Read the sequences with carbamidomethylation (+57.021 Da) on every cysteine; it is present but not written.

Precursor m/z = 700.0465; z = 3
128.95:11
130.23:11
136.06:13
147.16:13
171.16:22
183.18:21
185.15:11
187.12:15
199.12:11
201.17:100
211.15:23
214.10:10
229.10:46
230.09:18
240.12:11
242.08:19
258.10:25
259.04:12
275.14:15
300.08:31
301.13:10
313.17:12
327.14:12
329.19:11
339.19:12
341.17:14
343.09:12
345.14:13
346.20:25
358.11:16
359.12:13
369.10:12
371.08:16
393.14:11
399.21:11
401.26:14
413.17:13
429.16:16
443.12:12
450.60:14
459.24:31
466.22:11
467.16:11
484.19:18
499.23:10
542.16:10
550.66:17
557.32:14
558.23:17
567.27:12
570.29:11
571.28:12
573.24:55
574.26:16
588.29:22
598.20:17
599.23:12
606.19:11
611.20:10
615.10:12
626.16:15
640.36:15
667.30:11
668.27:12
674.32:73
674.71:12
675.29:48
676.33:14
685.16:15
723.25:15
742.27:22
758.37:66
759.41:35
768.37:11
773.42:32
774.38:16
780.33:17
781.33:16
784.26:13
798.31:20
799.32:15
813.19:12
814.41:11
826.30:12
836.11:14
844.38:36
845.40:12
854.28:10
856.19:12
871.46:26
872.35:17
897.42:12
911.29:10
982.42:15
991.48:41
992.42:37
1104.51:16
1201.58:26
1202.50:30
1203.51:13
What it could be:
1. DALQEAGIVPIFAVTGNQVR - very high, 99%
Formula: C93H152N26O29
Error: -2.0 ppm
Share of listed intensity explained: 24%
Protein: Integrin, beta chain-like (Tery_1890, Q114C8)
Assignments: b3 (300.08), y4-NH3 (499.23), y5 (573.24), y5 isotope (574.26), b6-NH3 (611.20), b7-NH3 (668.27), y6 (674.32), b7 (685.16), y7 (773.42), y7 isotope (774.38), b8-H2O (780.33), b8 (798.31), y16++ (836.11), y8 (844.38), y8 isotope (845.40), b9 (897.42), y9 (991.48), y10 (1104.51), y11 (1201.58)

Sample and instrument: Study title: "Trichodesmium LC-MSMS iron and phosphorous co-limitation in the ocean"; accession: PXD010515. The material is from Trichodesmium erythraeum IMS101. Experimental condition: strain: IMS101. The protease here was trypsin. Recorded on Orbitrap Fusion. Low-resolution MS/MS; allow 0.5 m/z on fragment masses.